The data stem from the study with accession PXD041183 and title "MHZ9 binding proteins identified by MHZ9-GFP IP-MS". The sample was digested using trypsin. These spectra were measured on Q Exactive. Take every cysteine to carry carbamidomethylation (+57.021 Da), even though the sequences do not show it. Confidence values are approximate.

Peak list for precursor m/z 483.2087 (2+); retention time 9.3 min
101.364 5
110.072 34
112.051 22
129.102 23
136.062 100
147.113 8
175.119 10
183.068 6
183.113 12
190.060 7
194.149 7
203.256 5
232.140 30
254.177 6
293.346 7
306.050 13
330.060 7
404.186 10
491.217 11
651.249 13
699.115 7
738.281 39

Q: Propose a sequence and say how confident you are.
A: AGVSCSGDGR
Confidence in the match: 99%

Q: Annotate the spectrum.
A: y7 (738.281), y2 (232.140), y6 (651.249), y5 (491.217), y4 (404.186), y1 (175.119)